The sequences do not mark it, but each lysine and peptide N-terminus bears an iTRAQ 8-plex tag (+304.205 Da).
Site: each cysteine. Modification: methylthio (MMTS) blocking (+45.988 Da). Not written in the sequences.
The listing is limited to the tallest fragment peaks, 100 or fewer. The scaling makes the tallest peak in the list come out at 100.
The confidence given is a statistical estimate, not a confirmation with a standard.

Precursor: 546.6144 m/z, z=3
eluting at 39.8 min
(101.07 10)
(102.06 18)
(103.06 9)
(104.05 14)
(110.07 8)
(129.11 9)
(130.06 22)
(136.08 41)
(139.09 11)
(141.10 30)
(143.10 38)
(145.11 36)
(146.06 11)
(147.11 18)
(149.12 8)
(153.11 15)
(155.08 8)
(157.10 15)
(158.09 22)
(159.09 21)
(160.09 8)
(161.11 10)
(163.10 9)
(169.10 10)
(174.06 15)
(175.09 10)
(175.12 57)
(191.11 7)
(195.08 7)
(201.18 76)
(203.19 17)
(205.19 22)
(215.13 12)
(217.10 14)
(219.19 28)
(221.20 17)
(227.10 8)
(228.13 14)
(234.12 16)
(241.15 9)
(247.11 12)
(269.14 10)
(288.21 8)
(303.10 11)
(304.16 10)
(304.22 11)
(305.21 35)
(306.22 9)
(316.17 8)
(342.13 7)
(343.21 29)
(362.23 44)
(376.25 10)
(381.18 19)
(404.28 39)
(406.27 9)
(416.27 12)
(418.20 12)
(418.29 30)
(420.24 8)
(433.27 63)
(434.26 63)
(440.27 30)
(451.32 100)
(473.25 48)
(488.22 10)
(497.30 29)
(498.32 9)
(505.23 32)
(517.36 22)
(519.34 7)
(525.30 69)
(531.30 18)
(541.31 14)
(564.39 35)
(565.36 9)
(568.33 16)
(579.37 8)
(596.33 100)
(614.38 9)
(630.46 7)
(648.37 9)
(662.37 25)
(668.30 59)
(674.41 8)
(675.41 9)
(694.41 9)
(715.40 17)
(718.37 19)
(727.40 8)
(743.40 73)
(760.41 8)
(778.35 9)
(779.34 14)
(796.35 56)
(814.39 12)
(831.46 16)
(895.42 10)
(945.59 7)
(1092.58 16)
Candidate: GYAFVQYSNER, 99%
Chemical formula: C67[13C]7H108N19[15N]O22
Bond coverage: 10 of 10
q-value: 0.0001
From protein: RNA-binding protein Raly (RALY, Q9UKM9)
Species: Homo sapiens
Order taken from the database: none
Assignments:
596.33: b3+
743.40: b4+
525.30: b2+
668.30: y5+
175.12: y1+
796.35: y6+
362.23: b1+
136.08: imm(Y)
305.21: whole tag
505.23: y4+
497.30: a2+
158.09: y1-NH3+
102.06: imm(E)
715.40: a4+
568.33: a3+
779.34: y6-NH3+
418.20: y3+
304.16: y2+
895.42: y7+
778.35: y6-H2O+

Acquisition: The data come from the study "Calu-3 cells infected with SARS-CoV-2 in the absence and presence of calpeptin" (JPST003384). In terms of species, the sample is from Homo sapiens. The sample: strain: Calu-3; material: cells. enzyme=trypsin. Instrument of acquisition: TripleTOF 5600.